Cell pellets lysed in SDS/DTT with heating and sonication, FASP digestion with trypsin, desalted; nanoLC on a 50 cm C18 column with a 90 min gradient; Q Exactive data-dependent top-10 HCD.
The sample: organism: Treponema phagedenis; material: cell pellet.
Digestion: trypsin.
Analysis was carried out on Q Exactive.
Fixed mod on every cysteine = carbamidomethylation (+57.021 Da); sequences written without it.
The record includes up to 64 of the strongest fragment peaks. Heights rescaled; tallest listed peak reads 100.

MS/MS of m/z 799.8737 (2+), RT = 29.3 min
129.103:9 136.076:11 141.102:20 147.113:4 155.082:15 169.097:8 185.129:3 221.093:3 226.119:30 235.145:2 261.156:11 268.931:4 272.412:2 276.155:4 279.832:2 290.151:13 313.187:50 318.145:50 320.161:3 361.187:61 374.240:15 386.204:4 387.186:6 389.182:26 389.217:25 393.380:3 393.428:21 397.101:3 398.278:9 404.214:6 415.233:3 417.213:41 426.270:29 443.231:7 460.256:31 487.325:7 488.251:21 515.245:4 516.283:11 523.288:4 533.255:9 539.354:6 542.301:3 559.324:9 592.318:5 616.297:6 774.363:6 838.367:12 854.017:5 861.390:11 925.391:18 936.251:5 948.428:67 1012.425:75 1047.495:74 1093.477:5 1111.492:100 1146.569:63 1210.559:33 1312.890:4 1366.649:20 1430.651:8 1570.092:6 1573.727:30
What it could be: {"APGYVVSSSAM(ox)EQEK": "99%"}
Chemical formula: C67H107N17O26S
Theoretical neutral mass: 1597.7294 Da
Matched intensity: 74%
Source protein: BMP family ABC transporter substrate-binding protein (tpn, A0A0B7GZX0)
Position in protein: 260-274
Measured neutral mass: 1597.733 Da
Order not fixed by the main ion series: A1-P2, S9-M11
Ion assignments: y1 = 147.113, y2 = 276.155, y3 = 404.214, y4 = 533.255, y7 = 838.367, y8 = 925.391, y9 = 1012.425, y10 = 1111.492, y11 = 1210.559, y13 = 1430.651, b2 = 169.097, b3 = 226.119, b4 = 389.182, b5 = 488.251, y1-H2O = 129.103, y3-H2O = 386.204, y3-NH3 = 387.186, y4-H2O = 515.245, y5-CH4SO = 616.297, y7-CH4SO = 774.363, y8-CH4SO = 861.390, y9-CH4SO = 948.428, y10-CH4SO = 1047.495, y10-H2O = 1093.477, y11-CH4SO = 1146.569, y13-CH4SO = 1366.649, a2 = 141.102, a4 = 361.187, a5 = 460.256, internal-PGY = 318.145, internal-GYV = 320.161, internal-PGYV = 417.213, internal-PGYVV = 516.283, immonium Y = 136.076